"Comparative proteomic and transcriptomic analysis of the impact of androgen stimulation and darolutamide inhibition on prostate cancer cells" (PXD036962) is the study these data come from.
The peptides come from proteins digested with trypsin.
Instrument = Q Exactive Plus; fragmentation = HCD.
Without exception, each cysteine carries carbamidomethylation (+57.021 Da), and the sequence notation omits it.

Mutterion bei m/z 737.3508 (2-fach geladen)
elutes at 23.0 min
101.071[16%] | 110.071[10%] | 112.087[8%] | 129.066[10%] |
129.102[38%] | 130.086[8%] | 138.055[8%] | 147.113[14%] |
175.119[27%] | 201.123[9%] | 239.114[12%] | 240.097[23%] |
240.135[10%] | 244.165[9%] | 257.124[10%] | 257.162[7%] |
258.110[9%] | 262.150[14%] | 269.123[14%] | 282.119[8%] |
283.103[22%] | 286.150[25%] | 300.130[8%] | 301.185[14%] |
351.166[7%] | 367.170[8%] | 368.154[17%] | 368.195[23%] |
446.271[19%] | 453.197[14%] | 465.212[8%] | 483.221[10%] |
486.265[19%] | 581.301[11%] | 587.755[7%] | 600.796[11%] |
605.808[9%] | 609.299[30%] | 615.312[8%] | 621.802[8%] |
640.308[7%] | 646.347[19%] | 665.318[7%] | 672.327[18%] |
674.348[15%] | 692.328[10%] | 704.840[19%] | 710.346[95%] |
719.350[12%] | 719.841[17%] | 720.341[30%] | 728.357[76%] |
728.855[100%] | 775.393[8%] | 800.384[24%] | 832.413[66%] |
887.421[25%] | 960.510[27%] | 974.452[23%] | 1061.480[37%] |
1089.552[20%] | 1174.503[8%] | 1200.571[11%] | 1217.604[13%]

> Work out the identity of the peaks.
147.113	y1
244.165	y2
301.185	y3
486.265	y5
615.312	y6
672.327	y7
800.384	y9
887.421	y10
974.452	y11
1061.480	y12
300.130	b4
129.102	y1-H2O
130.086	y1-NH3
282.119	b4-H2O
283.103	b4-NH3
483.221	b6-NH3
101.071	a1
240.097	int. AGE-H2O
258.110	int. AGE

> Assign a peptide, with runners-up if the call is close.
  QGGGLSSSGAGEGQGPK 0.99

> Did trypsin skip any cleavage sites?
Zero.

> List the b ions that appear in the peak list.
b4.

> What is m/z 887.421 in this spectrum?
m/z 887.421 is assigned as y10, that is, the last 10 residues (SGAGEGQGPK), charge 1+.